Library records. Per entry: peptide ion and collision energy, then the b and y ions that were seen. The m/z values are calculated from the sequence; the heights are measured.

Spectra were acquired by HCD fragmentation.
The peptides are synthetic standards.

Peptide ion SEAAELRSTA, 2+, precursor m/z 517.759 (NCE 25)
191.103	30	y2
217.082	759	b2
278.135	20	y3
288.119	380	b3
359.156	120	b4
374.203	10	y7^2
379.196	10	b7^2
409.722	80	y8^2
422.712	10	b8^2
434.236	130	y4
473.235	60	b9^2
474.243	20	y9^2
488.199	60	b5
547.320	280	y5
601.283	20	b6
676.362	420	y6
747.400	509	y7
757.384	60	b7
818.437	999	y8
844.416	40	b8
945.464	10	b9

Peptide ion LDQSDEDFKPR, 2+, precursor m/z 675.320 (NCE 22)
175.119	30	y1
229.118	90	b2
272.172	450	y2
357.177	140	b3
400.267	140	y3
444.209	50	b4
453.719	10	y7^2
497.235	30	y8^2
547.335	340	y4
559.236	110	b5
561.265	999	y9^2
618.778	410	y10^2
662.362	100	y5
688.278	50	b6
791.405	170	y6
803.305	190	b7
906.432	170	y7
950.374	90	b8
993.464	310	y8
1078.469	110	b9
1121.522	80	y9
1236.549	20	y10

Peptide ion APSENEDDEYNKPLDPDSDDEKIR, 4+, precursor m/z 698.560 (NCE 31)
169.097	190	b2
175.119	150	y1
208.653	20	y3^2
256.129	70	b3
273.174	70	y4^2
288.203	110	y2
330.687	110	y5^2
385.172	70	b4
388.201	70	y6^2
416.298	130	y3
431.717	330	y7^2
467.228	90	y12^3
489.230	40	y8^2
499.215	50	b5
509.926	20	y13^3
537.757	999	y9^2
545.341	200	y4
547.941	20	y14^3
595.270	210	y10^2
602.295	20	y15^3
628.257	40	b6
645.309	20	y16^3
651.812	50	y11^2
660.367	260	y5
683.652	30	y17^3
700.339	679	y12^2
721.994	30	y18^3
743.284	40	b7
745.307	10	b13^2
764.386	120	y13^2
765.008	20	y19^3
775.394	170	y6
801.850	10	b14^2
803.023	50	y20^3
821.408	90	y14^2
858.311	90	b8
859.363	140	b15^2
862.427	380	y7
875.047	60	y22^3
902.939	100	y15^2
907.398	20	y23^3
965.403	30	b17^2
967.461	60	y16^2
977.453	170	y8
987.354	120	b9
1024.974	60	y17^2
1074.506	669	y9
1082.487	90	y18^2
1147.009	30	y19^2
1150.417	40	b10
1189.533	160	y10
1204.030	70	y20^2
1264.460	30	b11
1302.617	30	y11
1392.555	20	b12
1399.670	140	y12

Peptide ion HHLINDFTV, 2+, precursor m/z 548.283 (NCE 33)
110.071	210	immonium H
118.086	190	y1
219.134	549	y2
251.150	90	b4^2
275.125	579	b2
308.172	70	b5^2
365.685	759	b6^2
388.209	240	b3
481.229	50	y4
489.743	90	b8^2
501.293	250	b4
615.336	130	b5
730.363	999	b6
877.432	360	b7
978.479	40	b8

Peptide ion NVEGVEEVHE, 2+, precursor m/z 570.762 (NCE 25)
148.060	20	y1
214.119	999	b2
285.119	320	y2
343.161	260	b3
384.188	110	y3
400.183	90	b4
464.206	40	y8^2
499.251	40	b5
513.230	90	y4
513.741	50	y9^2
642.273	230	y5
741.341	70	y6
798.363	519	y7
927.405	979	y8

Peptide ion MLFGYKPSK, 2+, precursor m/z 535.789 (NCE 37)
147.113	290	y1
230.150	40	y4^2
234.145	160	y2
245.132	410	b2
331.198	999	y3
340.192	70	y6^2
392.200	40	b3
413.727	160	y7^2
449.222	20	b4
459.293	220	y4
470.269	30	y8^2
622.356	80	y5
679.377	460	y6
826.446	599	y7
837.433	20	b7
939.530	100	y8

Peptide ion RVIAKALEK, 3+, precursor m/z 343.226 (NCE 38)
147.113	599	y1
256.177	999	b2
276.155	380	y2
320.219	180	b6^2
369.261	739	b3
389.239	140	y3
440.298	549	b4
460.277	230	y4
568.393	260	b5
639.430	120	b6

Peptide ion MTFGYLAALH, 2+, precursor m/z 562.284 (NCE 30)
156.077	909	y1
233.095	869	b2
269.161	470	y2
340.198	400	y3
344.195	40	y6^2
380.164	30	b3
411.235	639	y4
437.185	80	b4
446.240	80	y8^2
496.764	40	y9^2
524.319	619	y5
600.249	30	b5
687.382	340	y6
744.404	999	y7
891.472	869	y8
992.520	270	y9

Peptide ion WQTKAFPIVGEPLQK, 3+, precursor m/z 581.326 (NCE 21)
147.113	50	y1
275.171	20	y2
315.145	120	b2
336.190	20	y6^2
381.700	50	b6^2
385.724	320	y7^2
430.227	480	b7^2
485.308	200	y4
486.769	579	b8^2
490.792	320	y9^2
536.303	400	b9^2
544.288	20	b4
564.327	20	y10^2
564.814	50	b10^2
614.351	80	y5
629.335	60	b11^2
663.893	20	y12^2
671.372	999	y6
714.417	250	y13^2
762.393	200	b6
770.441	899	y7
778.446	60	y14^2
798.433	30	b14^2
883.525	100	y8
972.530	250	b8
980.578	50	y9
1071.599	10	b9

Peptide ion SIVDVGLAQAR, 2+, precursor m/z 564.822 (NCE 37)
175.119	170	y1
201.123	699	b2
246.156	50	y2
300.192	50	b3
374.215	70	y3
415.219	90	b4
445.252	240	y4
558.336	150	y5
615.357	999	y6
714.426	619	y7
829.453	679	y8
928.521	509	y9